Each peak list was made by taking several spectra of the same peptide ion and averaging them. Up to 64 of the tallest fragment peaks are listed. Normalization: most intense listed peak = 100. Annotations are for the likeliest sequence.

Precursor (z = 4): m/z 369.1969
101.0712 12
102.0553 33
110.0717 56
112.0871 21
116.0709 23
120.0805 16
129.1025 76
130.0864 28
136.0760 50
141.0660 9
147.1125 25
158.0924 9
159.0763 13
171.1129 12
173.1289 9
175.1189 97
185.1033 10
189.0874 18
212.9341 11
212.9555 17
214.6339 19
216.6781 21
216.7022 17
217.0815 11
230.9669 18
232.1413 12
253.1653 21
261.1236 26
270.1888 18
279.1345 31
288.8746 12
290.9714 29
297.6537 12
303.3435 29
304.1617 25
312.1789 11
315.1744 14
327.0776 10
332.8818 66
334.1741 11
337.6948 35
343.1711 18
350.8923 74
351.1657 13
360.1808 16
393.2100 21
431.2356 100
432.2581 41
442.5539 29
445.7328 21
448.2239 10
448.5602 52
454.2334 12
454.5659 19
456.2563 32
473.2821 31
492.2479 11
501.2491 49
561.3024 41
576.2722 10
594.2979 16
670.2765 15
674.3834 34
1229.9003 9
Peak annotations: 175.12 is y1 +R, 304.16 is y2 +E, 432.26 is y3 +K, 561.30 is y4 +E, 674.38 is y5 +L, 337.69 is y5^2+, 445.73 is y7^2+ +SE, 454.23 is y11^3+, 456.26 is b4, 158.09 is y1-NH3, 393.21 is y6-H2O^2+, 501.25 is y8-NH3^2+, 253.17 is b2-NH3, 343.17 is int. RGE, 101.07 is imm(Q), 102.06 is imm(E), 112.09 is imm(R-NH3), 454.57 is y11^3+ iso1
Best match: IRGEQSELEKER (very strong)
Modifications: none
Calculated mass: 1472.7583 Da
Share of listed intensity explained: 32%
Cleavages seen: 8 of 11
Organism: Escherichia coli
Stretches of unproven order: R2-E4, S6-E7

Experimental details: The origin of the sample is Escherichia coli. Precursors were fragmented using HCD.